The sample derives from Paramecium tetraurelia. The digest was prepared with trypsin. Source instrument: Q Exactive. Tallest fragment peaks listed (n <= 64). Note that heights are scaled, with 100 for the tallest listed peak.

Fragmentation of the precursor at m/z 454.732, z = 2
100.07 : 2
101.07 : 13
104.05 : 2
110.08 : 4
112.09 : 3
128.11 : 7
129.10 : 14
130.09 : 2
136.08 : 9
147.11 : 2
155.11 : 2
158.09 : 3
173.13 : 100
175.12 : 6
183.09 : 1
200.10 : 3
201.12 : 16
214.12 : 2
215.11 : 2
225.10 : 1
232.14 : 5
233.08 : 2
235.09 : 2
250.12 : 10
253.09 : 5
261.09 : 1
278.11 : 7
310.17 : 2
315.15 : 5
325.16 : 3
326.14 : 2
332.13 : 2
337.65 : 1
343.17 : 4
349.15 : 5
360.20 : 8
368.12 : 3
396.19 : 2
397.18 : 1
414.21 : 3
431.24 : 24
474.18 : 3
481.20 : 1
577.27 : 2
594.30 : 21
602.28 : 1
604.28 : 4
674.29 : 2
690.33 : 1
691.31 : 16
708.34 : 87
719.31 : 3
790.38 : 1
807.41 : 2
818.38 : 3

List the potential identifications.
{"TVNYAQGR": 0.99}

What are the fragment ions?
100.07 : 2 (n/a)
101.07 : 13 (n/a)
104.05 : 2 (n/a)
110.08 : 4 (n/a)
112.09 : 3 (n/a)
128.11 : 7 (n/a)
129.10 : 14 (n/a)
130.09 : 2 (n/a)
136.08 : 9 (Y immonium)
147.11 : 2 (n/a)
155.11 : 2 (n/a)
158.09 : 3 (y1-NH3)
173.13 : 100 (a2)
175.12 : 6 (y1)
183.09 : 1 (n/a)
200.10 : 3 (n/a)
201.12 : 16 (b2)
214.12 : 2 (VN internal)
215.11 : 2 (y2-NH3)
225.10 : 1 (n/a)
232.14 : 5 (y2)
233.08 : 2 (n/a)
235.09 : 2 (n/a)
250.12 : 10 (NY-CO internal)
253.09 : 5 (n/a)
261.09 : 1 (n/a)
278.11 : 7 (NY internal)
310.17 : 2 (n/a)
315.15 : 5 (n/a)
325.16 : 3 (n/a)
326.14 : 2 (n/a)
332.13 : 2 (n/a)
337.65 : 1 (n/a)
343.17 : 4 (y3-NH3)
349.15 : 5 (NYA internal)
360.20 : 8 (y3)
368.12 : 3 (n/a)
396.19 : 2 (n/a)
397.18 : 1 (n/a)
414.21 : 3 (y4-NH3)
431.24 : 24 (y4)
474.18 : 3 (n/a)
481.20 : 1 (n/a)
577.27 : 2 (y5-NH3)
594.30 : 21 (y5)
602.28 : 1 (n/a)
604.28 : 4 (n/a)
674.29 : 2 (n/a)
690.33 : 1 (n/a)
691.31 : 16 (y6-NH3)
708.34 : 87 (y6)
719.31 : 3 (n/a)
790.38 : 1 (y7-NH3)
807.41 : 2 (y7)
818.38 : 3 (n/a)